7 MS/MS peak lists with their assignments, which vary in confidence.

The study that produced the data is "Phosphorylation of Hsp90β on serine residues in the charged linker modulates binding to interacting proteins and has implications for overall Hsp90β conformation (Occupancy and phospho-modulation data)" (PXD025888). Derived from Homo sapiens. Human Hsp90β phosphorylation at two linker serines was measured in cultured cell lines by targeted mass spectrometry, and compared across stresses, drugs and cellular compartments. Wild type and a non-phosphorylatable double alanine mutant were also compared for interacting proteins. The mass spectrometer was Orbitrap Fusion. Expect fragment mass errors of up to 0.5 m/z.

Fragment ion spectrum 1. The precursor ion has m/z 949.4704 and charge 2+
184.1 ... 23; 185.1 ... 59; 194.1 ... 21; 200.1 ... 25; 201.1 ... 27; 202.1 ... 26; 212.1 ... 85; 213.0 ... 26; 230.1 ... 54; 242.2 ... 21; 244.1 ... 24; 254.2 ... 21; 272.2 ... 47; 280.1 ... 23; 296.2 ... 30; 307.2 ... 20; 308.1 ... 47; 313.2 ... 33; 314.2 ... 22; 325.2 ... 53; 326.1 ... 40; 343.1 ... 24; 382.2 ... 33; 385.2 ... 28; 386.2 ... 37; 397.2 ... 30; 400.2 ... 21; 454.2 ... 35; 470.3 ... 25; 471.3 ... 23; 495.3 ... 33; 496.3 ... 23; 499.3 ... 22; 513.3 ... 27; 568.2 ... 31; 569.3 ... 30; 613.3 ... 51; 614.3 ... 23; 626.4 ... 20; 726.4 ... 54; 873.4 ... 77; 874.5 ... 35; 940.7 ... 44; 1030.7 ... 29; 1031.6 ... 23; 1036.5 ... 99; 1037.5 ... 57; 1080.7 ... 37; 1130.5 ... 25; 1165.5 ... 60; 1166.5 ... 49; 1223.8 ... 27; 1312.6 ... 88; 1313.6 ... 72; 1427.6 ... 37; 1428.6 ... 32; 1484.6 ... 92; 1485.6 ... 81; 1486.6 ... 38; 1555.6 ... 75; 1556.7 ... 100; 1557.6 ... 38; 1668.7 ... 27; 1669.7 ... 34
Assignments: y1+ +R[Label:13C(6)15N(4)] = 185.1; y2+ +S = 272.2; y3+ +N = 386.2; y4+ +L = 499.3; y5+ +N = 613.3; y6+ +L = 726.4; y7+ +F = 873.4; y8+ +Y = 1036.5; y9+ +E = 1165.5; y10+ +F = 1312.6; y11+ +D = 1427.6; y12+ +G = 1484.6; y13+ +A = 1555.6; y14+ +I = 1668.7; b2+ +QT = 230.1; b3+ +I = 343.1; b5+ +AG = 471.3; y2-H2O+ = 254.2; b2-H2O+ = 212.1; b3-H2O+ = 325.2; b4-NH3+ = 397.2; b5-NH3+ = 454.2; b6-H2O+ = 568.2; prec-H2O++ = 940.7; y5+ iso1 = 614.3; y7+ iso1 = 874.5; y8+ iso1 = 1037.5; y9+ iso1 = 1166.5; y10+ iso1 = 1313.6; y11+ iso1 = 1428.6; y12+ iso1 = 1485.6; y14+ iso1 = 1669.7
Proposed peptide: QTIAGDFEYFLNLNSR[Label:13C(6)15N(4)] - 99%
Matched intensity: 63%; Bonds covered: 14 of 15; Source protein: Cullin-3 (CUL3, Q13618); Protein positions: 368-383

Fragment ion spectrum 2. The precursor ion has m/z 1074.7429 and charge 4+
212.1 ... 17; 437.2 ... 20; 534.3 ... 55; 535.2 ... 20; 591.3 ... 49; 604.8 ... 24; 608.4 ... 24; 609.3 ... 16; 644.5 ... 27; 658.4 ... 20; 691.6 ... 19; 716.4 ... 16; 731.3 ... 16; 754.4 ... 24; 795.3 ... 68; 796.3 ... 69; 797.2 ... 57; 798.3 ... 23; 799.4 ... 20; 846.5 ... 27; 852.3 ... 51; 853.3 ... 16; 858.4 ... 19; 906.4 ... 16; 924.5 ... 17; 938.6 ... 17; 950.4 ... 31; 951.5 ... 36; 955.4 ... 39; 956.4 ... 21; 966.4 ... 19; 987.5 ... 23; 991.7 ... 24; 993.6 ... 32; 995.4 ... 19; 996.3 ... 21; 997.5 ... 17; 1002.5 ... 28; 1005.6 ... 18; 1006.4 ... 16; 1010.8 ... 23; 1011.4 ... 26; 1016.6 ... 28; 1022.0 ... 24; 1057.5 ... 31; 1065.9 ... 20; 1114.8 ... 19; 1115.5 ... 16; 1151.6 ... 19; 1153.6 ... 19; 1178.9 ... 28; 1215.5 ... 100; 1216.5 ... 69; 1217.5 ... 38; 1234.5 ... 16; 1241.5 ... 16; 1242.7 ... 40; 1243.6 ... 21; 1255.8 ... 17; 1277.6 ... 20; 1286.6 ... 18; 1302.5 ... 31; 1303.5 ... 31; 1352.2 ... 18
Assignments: none made
Proposed peptide: no reliable match

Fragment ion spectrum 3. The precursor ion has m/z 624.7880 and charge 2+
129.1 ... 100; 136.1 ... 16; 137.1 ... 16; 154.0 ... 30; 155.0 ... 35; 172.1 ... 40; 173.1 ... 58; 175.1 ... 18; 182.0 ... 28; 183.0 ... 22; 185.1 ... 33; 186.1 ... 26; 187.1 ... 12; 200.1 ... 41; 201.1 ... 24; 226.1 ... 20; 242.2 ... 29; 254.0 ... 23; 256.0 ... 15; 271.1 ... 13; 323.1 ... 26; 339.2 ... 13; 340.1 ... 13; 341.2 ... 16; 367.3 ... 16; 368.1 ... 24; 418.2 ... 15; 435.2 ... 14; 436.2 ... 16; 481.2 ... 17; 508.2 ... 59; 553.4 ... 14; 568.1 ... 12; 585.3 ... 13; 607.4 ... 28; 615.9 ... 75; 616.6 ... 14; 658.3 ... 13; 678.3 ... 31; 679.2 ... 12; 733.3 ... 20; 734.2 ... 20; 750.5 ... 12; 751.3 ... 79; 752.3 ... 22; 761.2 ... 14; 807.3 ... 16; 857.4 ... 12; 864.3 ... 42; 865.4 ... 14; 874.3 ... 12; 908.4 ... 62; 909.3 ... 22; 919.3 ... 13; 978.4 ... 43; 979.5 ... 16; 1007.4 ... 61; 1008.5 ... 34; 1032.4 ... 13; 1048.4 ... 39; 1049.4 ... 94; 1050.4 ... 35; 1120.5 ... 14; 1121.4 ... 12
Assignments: y1+ +R[Label:13C(6)15N(4)] = 185.1; y3+ +C[Carbamidomethyl]Y = 508.2; y5+ +QD = 751.3; y6+ +L = 864.3; y7+ +N = 978.4; y8+ +A = 1049.4; y9+ +A = 1120.5; b2+ +QA = 200.1; b3+ +A = 271.1; y5-H2O+ = 733.3; y5-NH3+ = 734.2; y8-NH3+ = 1032.4; b2-H2O+ = 182.0; b3-NH3+ = 254.0; b4-NH3+ = 368.1; b5-NH3+ = 481.2; a2+ = 172.1; prec-H2O++ = 615.9; immonium Y = 136.1; y5+ iso1 = 752.3; y6+ iso1 = 865.4; y7+ iso1 = 979.5; y8+ iso1 = 1050.4; y9+ iso1 = 1121.4
Proposed peptide: QAANLQDC[Carbamidomethyl]YR[Label:13C(6)15N(4)] - 99%
Matched intensity: 45%; Bonds covered: 7 of 9; Source protein: DNA mismatch repair protein Msh2 (MSH2, P43246); Protein positions: 397-406

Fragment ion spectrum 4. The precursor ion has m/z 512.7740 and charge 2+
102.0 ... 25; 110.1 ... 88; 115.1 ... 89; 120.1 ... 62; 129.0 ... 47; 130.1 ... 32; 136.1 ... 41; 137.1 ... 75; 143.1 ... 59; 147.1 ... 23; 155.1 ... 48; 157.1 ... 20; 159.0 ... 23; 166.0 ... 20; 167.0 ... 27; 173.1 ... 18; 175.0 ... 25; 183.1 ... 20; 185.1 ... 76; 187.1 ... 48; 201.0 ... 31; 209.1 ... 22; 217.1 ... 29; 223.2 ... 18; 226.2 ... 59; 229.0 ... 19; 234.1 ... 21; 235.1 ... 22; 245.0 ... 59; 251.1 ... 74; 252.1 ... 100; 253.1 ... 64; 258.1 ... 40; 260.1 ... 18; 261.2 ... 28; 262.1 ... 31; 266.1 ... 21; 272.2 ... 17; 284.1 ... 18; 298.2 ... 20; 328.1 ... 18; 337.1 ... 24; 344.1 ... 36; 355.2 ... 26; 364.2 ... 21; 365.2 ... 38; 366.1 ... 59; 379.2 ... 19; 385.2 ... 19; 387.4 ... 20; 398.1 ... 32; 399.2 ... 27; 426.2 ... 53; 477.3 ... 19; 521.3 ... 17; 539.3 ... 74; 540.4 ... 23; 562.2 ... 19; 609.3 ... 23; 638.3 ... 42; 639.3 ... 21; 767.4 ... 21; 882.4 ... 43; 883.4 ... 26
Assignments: y1+ +K[Label:13C(6)15N(2)] = 155.1; y2+ +A = 226.2; y3+ +E = 355.2; y4+ +A = 426.2; y5+ +L = 539.3; y6+ +V = 638.3; y7+ +E = 767.4; y8+ +D = 882.4; y9++ +A = 477.3; b2+ +AA = 143.1; b3+ +D = 258.1; y1-H2O+ = 137.1; y2-NH3+ = 209.1; y3-H2O+ = 337.1; y5-H2O+ = 521.3; a2+ = 115.1; y5+ iso1 = 540.4; y6+ iso1 = 639.3; y8+ iso1 = 883.4
Proposed peptide: AADEVLAEAK[Label:13C(6)15N(2)] - 99%
Matched intensity: 34%; Bonds covered: 9 of 9; Source protein: Parafibromin (CDC73, Q6P1J9); Protein positions: 127-136

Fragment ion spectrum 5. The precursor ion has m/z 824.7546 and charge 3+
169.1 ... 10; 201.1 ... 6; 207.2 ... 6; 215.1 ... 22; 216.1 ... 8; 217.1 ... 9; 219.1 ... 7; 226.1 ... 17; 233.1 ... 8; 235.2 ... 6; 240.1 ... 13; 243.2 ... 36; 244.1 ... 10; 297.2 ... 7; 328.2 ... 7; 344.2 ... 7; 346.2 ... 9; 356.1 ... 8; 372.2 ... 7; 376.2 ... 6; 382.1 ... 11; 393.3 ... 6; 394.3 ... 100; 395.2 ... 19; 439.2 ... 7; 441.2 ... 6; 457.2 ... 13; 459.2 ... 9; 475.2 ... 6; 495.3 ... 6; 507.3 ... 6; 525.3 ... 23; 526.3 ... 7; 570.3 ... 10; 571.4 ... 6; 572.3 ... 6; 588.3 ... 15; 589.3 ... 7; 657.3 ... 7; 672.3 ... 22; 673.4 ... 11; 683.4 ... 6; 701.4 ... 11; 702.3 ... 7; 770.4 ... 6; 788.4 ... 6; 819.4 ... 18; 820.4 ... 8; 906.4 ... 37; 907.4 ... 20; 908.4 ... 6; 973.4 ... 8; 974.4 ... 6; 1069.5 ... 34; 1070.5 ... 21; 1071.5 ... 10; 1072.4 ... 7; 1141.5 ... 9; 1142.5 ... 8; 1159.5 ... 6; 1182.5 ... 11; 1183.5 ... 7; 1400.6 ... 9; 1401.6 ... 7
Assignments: y2+ +AK[Label:13C(6)15N(2)] = 226.1; y3+ +A = 297.2; y4+ +P = 394.3; y5+ +M = 525.3; y6+ +F = 672.3; y7+ +F = 819.4; y8+ +S = 906.4; y9+ +Y = 1069.5; y10+ +L = 1182.5; y11++ +M = 657.3; y12+ +S = 1400.6; b2+ +LE = 243.2; b3+ +I = 356.1; b4+ +T = 457.2; b5+ +M = 588.3; b6+ +L = 701.4; b7+ +S = 788.4; b9+ +QG = 973.4; b11+ +VS = 1159.5; y4-H2O+ = 376.2; y5-H2O+ = 507.3; b4-H2O+ = 439.2; b5-H2O+ = 570.3; b6-H2O+ = 683.4; b11-H2O+ = 1141.5; a2+ = 215.1; a3+ = 328.2; y4+ iso1 = 395.2; y5+ iso1 = 526.3; b5+ iso1 = 589.3; y7+ iso1 = 820.4; y8+ iso1 = 907.4; y9+ iso1 = 1070.5; y10+ iso1 = 1183.5; y12+ iso1 = 1401.6
Proposed peptide: LEITMLSQGVSMLYSFFMPAAK[Label:13C(6)15N(2)] - 99%
Matched intensity: 72%; Bonds covered: 18 of 21; Source protein: Ubiquitin-like modifier-activating enzyme 1 (UBA1, P22314); Protein positions: 985-1006

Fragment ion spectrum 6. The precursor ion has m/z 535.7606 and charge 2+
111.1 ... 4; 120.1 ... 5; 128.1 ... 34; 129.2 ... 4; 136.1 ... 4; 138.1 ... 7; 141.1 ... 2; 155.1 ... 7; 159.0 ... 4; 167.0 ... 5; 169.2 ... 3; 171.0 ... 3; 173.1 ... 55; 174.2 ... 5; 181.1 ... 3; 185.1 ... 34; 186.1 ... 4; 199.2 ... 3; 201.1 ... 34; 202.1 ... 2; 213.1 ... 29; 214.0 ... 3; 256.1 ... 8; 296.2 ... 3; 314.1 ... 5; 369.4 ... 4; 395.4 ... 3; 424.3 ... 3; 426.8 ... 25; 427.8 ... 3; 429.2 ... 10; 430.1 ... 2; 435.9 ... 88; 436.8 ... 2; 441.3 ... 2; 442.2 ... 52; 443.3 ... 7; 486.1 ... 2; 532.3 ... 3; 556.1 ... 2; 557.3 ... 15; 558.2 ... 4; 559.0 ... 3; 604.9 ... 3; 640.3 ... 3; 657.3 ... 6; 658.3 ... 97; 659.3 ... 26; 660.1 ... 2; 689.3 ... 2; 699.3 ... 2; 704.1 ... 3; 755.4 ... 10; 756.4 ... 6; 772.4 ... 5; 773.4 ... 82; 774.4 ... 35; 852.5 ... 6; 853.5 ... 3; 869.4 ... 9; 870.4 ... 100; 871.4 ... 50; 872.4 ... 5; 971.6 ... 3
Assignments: y1+ +R[Label:13C(6)15N(4)] = 185.1; y2+ +A = 256.1; y3+ +W = 442.2; y4+ +D = 557.3; y5+ +T = 658.3; y6+ +D = 773.4; y7+ +P = 870.4; y7++ = 435.9; y8+ +T = 971.6; b2+ +VT = 201.1; y1-H2O+ = 167.0; y3-H2O+ = 424.3; y5-H2O+ = 640.3; y6-H2O+ = 755.4; y7-H2O+ = 852.5; y7-H2O++ = 426.8; b8-NH3+ = 869.4; a2+ = 173.1; immonium W = 159.0; y3+ iso1 = 443.3; y4+ iso1 = 558.2; y5+ iso1 = 659.3; y6-H2O+ iso1 = 756.4; y6+ iso1 = 774.4; y7-H2O+ iso1 = 853.5; y7+ iso1 = 871.4
Proposed peptide: VTPDTDWAR[Label:13C(6)15N(4)] - 99%
Matched intensity: 80%; Bonds covered: 8 of 8; Source protein: ATP-citrate synthase (ACLY, P53396); Protein positions: 34-42

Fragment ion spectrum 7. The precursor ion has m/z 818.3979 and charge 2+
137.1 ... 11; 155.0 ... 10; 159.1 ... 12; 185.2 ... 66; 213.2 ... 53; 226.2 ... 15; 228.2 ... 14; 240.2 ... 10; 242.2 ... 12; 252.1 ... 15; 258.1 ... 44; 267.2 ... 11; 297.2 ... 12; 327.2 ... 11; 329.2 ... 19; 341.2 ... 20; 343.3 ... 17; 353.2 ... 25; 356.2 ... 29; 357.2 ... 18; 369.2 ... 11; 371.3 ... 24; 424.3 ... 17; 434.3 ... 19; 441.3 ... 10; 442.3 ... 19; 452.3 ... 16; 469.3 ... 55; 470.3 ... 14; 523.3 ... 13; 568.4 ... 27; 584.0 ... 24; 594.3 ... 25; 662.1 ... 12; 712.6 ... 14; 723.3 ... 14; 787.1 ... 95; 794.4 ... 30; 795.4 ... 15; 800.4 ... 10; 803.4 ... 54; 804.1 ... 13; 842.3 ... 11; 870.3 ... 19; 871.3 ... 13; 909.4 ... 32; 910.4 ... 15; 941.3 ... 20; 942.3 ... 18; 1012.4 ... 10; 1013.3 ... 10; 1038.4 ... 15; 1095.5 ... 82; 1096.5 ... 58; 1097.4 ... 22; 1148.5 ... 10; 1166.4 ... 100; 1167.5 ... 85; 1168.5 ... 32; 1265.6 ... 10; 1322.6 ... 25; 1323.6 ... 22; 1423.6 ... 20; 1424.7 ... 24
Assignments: y1+ +K[Label:13C(6)15N(2)] = 155.0; y2+ +A = 226.2; y3+ +A = 297.2; y4+ +H = 434.3; y5+ +C[Carbamidomethyl] = 594.3; y6+ +E = 723.3; y7+ +A = 794.4; y8+ +D = 909.4; y9+ +E = 1038.4; y10+ +G = 1095.5; y11+ +A = 1166.4; y11++ = 584.0; y12+ +V = 1265.6; y13+ +G = 1322.6; y14+ +T = 1423.6; y14++ = 712.6; b2+ +VL = 213.2; b4+ +TG = 371.3; b5+ +V = 470.3; b9+ = 842.3; y1-H2O+ = 137.1; y11-H2O+ = 1148.5; b4-H2O+ = 353.2; b5-H2O+ = 452.3; b6-H2O+ = 523.3; a2+ = 185.2; a4+ = 343.3; a5+ = 442.3; y7+ iso1 = 795.4; y8+ iso1 = 910.4; y10+ iso1 = 1096.5; y11+ iso1 = 1167.5; y13+ iso1 = 1323.6
Proposed peptide: VLTGVAGEDAEC[Carbamidomethyl]HAAK[Label:13C(6)15N(2)] - 99%
Matched intensity: 57%; Bonds covered: 14 of 15; Source protein: Importin-7 (IPO7, O95373); Protein positions: 725-740